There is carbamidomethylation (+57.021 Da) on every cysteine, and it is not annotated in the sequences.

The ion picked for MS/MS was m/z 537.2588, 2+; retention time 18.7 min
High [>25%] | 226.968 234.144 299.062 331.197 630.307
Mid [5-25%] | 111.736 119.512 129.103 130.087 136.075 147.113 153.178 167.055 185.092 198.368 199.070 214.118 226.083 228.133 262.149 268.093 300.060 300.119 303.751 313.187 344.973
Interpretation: GGLSEPSDPSK
Confidence: 99%
Chemical formula: C44H72N12O19
Precursor error: -0.6 ppm
Cleavages seen: 5 of 10
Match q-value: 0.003
Protein match: Bent, isoform F (bt, D1YSG0)
Observed mass: 1072.503 Da
Order not shown by the fragments: G1-L3, S4-E5, P6-D8
Ions assigned: 129.103 -> y1-H2O; 130.087 -> y1-NH3; 147.113 -> y1; 185.092 -> int. PS; 228.133 -> b3; 234.144 -> y2; 300.119 -> int. PSD; 313.187 -> y3-H2O; 331.197 -> y3; 630.307 -> y6

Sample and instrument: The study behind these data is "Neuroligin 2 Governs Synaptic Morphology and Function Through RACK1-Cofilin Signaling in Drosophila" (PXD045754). Sample origin: Drosophila melanogaster. Sample conditions: extract: affinity pull-down. Protein digestion was performed with trypsin. Fragmentation was carried out by HCD, with Q Exactive as the instrument.